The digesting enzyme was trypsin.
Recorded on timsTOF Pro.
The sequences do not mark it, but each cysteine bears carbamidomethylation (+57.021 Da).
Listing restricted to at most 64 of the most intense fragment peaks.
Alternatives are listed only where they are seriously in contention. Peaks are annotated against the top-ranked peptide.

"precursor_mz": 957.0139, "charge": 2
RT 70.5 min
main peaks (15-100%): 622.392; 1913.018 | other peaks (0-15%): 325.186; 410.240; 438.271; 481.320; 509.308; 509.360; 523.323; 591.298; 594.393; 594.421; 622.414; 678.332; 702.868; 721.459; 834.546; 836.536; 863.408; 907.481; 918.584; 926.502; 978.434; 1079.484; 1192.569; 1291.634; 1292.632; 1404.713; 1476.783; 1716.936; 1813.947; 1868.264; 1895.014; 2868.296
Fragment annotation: 591.298 (y5+), 678.332 (y6+ +S), 863.408 (y8+ +GQ), 978.434 (y9+ +D), 1079.484 (y10+ +T), 1192.569 (y11+ +I), 1291.634 (y12+ +V), 1404.713 (y13+ +I), 702.868 (y13++), 1813.947 (y17+), 907.481 (y17++), 325.186 (b3+ +VPQ), 438.271 (b4+ +I), 509.308 (b5+ +A), 622.392 (b6+ +I), 721.459 (b7+ +V), 834.546 (b8+ +I), 594.393 (a6+), 1913.018 (precursor+), 410.240 (internal PQIA), 523.323 (internal PQIAI)
Match: VPQIAIVITDGQSTDEVK (prob. 0.99)
Formula: C83H141N21O30; Share of listed intensity explained: 89%; Bond coverage: 11 of 17; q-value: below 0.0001; Protein match: VWFA domain-containing protein (A0A8C9XHF1); Measured neutral mass: 1912.013 Da; Order taken from the database: P2-Q3, G11-Q12, T14-K18